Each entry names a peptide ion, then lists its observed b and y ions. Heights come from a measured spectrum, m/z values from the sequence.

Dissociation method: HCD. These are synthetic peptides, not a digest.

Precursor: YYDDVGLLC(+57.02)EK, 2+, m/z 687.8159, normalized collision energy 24
	1211.561|117 = y10
	1048.498|870 = y9
	933.471|335 = y8
	818.444|315 = y7
	719.376|999 = y6
	656.256|75 = b5
	606.284|87 = y10^2
	557.188|212 = b4
	549.270|151 = y4
	442.161|169 = b3
	436.186|214 = y3
	327.134|368 = b2
	276.155|64 = y2
	147.113|140 = y1

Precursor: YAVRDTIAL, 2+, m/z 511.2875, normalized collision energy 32
	890.473|690 = b8
	819.436|999 = b7
	787.467|318 = y7
	706.352|842 = b6
	353.680|155 = b6^2
	235.108|203 = b2
	203.139|572 = y2
	132.102|960 = y1

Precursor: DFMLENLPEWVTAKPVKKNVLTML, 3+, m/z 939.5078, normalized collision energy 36
	1442.876|21 = y13
	1341.829|15 = y12
	1277.710|9 = y22^2
	1270.792|21 = y11
	1212.190|33 = y21^2
	1155.648|45 = y20^2
	1142.697|101 = y10
	1091.127|33 = y19^2
	1034.105|22 = y18^2
	977.563|185 = y17^2
	946.575|18 = y8
	863.397|34 = b7
	771.476|8 = y14^2
	750.313|18 = b6
	721.942|11 = y13^2
	636.270|31 = b5
	507.227|71 = b4
	394.143|453 = b3
	364.190|17 = y3
	263.142|56 = y2
	263.103|999 = b2
	132.102|11 = y1

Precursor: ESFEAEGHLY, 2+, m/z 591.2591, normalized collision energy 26
	1052.468|55 = y9
	1000.437|20 = b9
	965.436|270 = y8
	887.353|27 = b8
	818.368|461 = y7
	693.273|8 = b6
	689.325|999 = y6
	618.288|442 = y5
	564.230|28 = b5
	526.738|23 = y9^2
	493.193|44 = b4
	489.246|331 = y4
	483.222|170 = y8^2
	444.180|14 = b8^2
	432.224|57 = y3
	409.688|18 = y7^2
	364.150|69 = b3
	345.166|8 = y6^2
	309.648|7 = y5^2
	295.165|34 = y2
	217.082|128 = b2
	182.081|63 = y1

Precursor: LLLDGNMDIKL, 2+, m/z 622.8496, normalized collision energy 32
	1131.608|146 = y10
	1113.597|14 = b10
	1018.524|999 = y9
	905.440|638 = y8
	872.418|60 = b8
	790.413|324 = y7
	733.391|38 = y6
	619.348|67 = y5
	566.308|19 = y10^2
	509.766|27 = y9^2
	488.308|79 = y4
	455.286|30 = b4
	373.281|156 = y3
	340.259|34 = b3
	260.197|306 = y2
	227.175|823 = b2
	132.102|34 = y1

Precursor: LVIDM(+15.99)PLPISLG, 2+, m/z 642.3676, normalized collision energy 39
	1008.580|32 = b9
	895.496|43 = b8
	798.443|405 = b7
	685.359|530 = b6
	588.306|938 = b5
	486.292|319 = y5
	441.271|421 = b4
	326.244|88 = b3
	276.155|226 = y3
	213.160|999 = b2
	189.123|928 = y2

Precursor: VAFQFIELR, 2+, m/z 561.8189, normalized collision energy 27
	1023.562|192 = y8
	952.525|466 = y7
	835.435|7 = b7
	805.457|462 = y6
	706.392|14 = b6
	677.398|999 = y5
	593.308|46 = b5
	530.330|346 = y4
	512.285|23 = y8^2
	476.766|339 = y7^2
	446.240|71 = b4
	417.246|173 = y3
	403.232|60 = y6^2
	339.203|3 = y5^2
	318.181|105 = b3
	288.203|114 = y2
	265.668|5 = y4^2
	175.119|55 = y1
	171.113|316 = b2

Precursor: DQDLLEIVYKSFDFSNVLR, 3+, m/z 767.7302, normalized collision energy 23
	1566.769|8 = b13
	1474.769|11 = y12
	1375.700|33 = y11
	1304.673|19 = b11
	1212.637|30 = y10
	1089.546|31 = b9
	1084.542|155 = y9
	1029.549|999 = y17^2
	1007.494|9 = b17^2
	997.510|68 = y8
	972.035|336 = y16^2
	926.483|47 = b8
	915.493|928 = y15^2
	900.938|7 = b15^2
	858.951|900 = y14^2
	857.422|8 = b14^2
	850.442|242 = y7
	827.415|67 = b7
	794.430|480 = y13^2
	783.888|23 = b13^2
	737.888|374 = y12^2
	735.415|162 = y6
	726.374|15 = b12^2
	714.330|106 = b6
	688.354|268 = y11^2
	652.840|26 = b11^2
	609.324|11 = b10^2
	606.822|149 = y10^2
	588.346|98 = y5
	585.288|142 = b5
	542.775|9 = y9^2
	501.314|41 = y4
	499.259|15 = y8^2
	472.204|268 = b4
	425.725|8 = y7^2
	387.271|15 = y3
	368.211|12 = y6^2
	359.120|494 = b3
	288.203|26 = y2
	244.093|417 = b2
	175.119|41 = y1

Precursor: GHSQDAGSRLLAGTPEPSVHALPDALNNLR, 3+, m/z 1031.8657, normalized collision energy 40
	1577.767|147 = b16
	1516.823|92 = y14
	1351.671|86 = b14
	1250.624|41 = b13
	1233.670|225 = y11
	1193.602|49 = b12
	1096.611|460 = y10
	1025.574|486 = y9
	999.493|69 = b20^2
	912.490|999 = y8
	896.397|45 = b9
	815.437|115 = y7
	789.387|71 = b16^2
	700.410|886 = y6
	676.339|63 = b14^2
	629.373|41 = y5
	625.815|35 = b13^2
	617.339|36 = y11^2
	596.242|44 = b6
	525.205|65 = b5
	516.289|34 = y4
	402.246|62 = y3
	288.203|59 = y2
	282.120|154 = b3
	195.088|518 = b2
	175.119|295 = y1

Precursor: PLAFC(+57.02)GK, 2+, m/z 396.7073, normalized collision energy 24
	695.354|533 = y6
	582.270|999 = y5
	511.233|130 = y4
	364.165|143 = y3
	282.181|49 = b3
	211.144|259 = b2
	204.134|44 = y2
	147.113|90 = y1

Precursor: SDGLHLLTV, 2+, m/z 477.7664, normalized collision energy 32
	867.493|30 = y8
	837.446|179 = b8
	752.466|90 = y7
	736.399|525 = b7
	623.315|999 = b6
	582.361|60 = y5
	510.231|648 = b5
	419.227|21 = b8^2
	373.172|29 = b4
	368.703|13 = b7^2
	312.161|60 = b6^2
	260.088|125 = b3
	255.619|10 = b5^2
	219.134|905 = y2
	203.066|367 = b2
	118.086|755 = y1
	110.071|260 = imm H

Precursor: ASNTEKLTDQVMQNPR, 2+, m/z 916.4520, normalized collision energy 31
	880.933|37 = y15^2
	872.441|999 = y7
	845.436|57 = b8
	780.396|62 = y13^2
	744.389|451 = b7
	744.382|451 = y6
	729.872|59 = y12^2
	665.351|195 = y11^2
	645.314|422 = y5
	514.273|198 = y4
	503.210|146 = b5
	386.215|218 = y3
	374.167|260 = b4
	273.119|128 = b3
	272.172|409 = y2
	175.119|234 = y1
	159.076|66 = b2